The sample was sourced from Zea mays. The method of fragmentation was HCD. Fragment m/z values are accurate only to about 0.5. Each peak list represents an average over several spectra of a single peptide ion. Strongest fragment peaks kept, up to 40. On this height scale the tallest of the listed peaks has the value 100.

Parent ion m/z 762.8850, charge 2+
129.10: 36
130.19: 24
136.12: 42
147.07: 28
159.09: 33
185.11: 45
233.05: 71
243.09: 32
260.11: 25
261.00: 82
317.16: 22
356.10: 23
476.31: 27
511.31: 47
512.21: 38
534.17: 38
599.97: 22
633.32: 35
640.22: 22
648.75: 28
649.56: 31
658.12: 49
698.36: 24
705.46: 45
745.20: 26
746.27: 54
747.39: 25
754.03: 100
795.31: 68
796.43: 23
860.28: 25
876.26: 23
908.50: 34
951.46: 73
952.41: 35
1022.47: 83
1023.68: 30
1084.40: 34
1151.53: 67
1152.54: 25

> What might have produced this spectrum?
EMIEAGVHFGHGIK
Match confidence: 99%

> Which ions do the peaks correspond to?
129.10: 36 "y(1)-18"
130.19: 24 "unassigned"
136.12: 42 "unassigned"
147.07: 28 "y(1)"
159.09: 33 "unassigned"
185.11: 45 "unassigned"
233.05: 71 "a(2)"
243.09: 32 "b(2)-18 or y(2)-17"
260.11: 25 "y(2)"
261.00: 82 "b(2)"
317.16: 22 "y(3)"
356.10: 23 "b(3)-18"
476.31: 27 "y(9)^2"
511.31: 47 "y(5)"
512.21: 38 "unassigned"
534.17: 38 "unassigned"
599.97: 22 "unassigned"
633.32: 35 "y(12)^2 or b(12)^2"
640.22: 22 "y(6)-18"
648.75: 28 "unassigned"
649.56: 31 "unassigned"
658.12: 49 "unassigned"
698.36: 24 "y(13)^2"
705.46: 45 "unassigned"
745.20: 26 "unassigned"
746.27: 54 "unassigned"
747.39: 25 "unassigned"
754.03: 100 "precursor-18^2"
795.31: 68 "y(7)"
796.43: 23 "y(7) iso1"
860.28: 25 "unassigned"
876.26: 23 "unassigned"
908.50: 34 "unassigned"
951.46: 73 "y(9)"
952.41: 35 "y(9) iso1"
1022.47: 83 "y(10)"
1023.68: 30 "unassigned"
1084.40: 34 "unassigned"
1151.53: 67 "y(11)"
1152.54: 25 "y(11) iso1"

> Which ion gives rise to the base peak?
The peak at m/z 754.03 is precursor-18^2: the whole peptide after loss of water.

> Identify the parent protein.
Small ribosomal subunit protein uS2c (rps2, P16037), residues 12 to 25.

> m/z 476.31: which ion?
That peak, m/z 476.31, is y(9)^2: the last 9 residues (GVHFGHGIK), charge 2+.